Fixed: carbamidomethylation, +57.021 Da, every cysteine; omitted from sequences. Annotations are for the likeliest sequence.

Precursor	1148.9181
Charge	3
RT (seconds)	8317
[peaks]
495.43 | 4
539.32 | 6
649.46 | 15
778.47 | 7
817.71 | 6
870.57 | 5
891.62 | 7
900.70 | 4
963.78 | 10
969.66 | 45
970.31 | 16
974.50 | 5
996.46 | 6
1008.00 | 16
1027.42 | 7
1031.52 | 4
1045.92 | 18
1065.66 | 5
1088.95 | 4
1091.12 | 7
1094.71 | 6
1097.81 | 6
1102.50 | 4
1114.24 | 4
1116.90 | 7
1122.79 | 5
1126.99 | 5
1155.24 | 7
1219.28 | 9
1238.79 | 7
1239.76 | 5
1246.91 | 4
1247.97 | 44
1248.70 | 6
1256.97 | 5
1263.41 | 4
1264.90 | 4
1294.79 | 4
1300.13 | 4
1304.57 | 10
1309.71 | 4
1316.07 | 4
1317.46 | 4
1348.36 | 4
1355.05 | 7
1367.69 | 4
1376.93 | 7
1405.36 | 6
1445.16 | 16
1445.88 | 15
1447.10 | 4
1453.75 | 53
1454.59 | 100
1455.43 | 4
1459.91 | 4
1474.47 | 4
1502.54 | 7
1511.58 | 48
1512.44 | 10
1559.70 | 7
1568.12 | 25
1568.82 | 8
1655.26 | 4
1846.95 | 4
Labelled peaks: 539.32 = b4, 649.46 = y5, 778.47 = y6, 891.62 = y7, 969.66 = y25 3+, 970.31 = b17 2+, 1008.00 = y26 3+, 1045.92 = y27 3+, 1219.28 = y20 2+, 1247.97 = y21 2+, 1304.57 = y22 2+, 1355.05 = y23 2+, 1376.93 = y11, 1405.36 = y24 2+, 1445.16 = y25-H2O 2+ or y25-NH3 2+, 1453.75 = y25 2+, 1511.58 = y26 2+, 1568.12 = y27 2+
Peptide candidates:
1) YFIDPTTLGEGGLK(+8)EYFENEELIEPFNK(+8)K(+8) (confidence 0.99)
Error: +2.5 ppm
Intensity explained: 51%
Cleavages seen: 13 of 28
Protein: DNA-directed RNA polymerase subunit beta' (rpoC, P60284)
Measured neutral mass: 3443.732 Da
Stretches of unproven order: Y1-F2, E10-F17, N19-L22, P25-K29

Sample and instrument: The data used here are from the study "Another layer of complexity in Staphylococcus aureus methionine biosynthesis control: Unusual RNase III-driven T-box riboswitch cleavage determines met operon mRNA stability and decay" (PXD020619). The sample was obtained from Staphylococcus aureus subsp. aureus str. Newman. Proteolysis was carried out with trypsin. These are CID spectra. Fragments were measured at unit resolution, so match them within 0.5 m/z.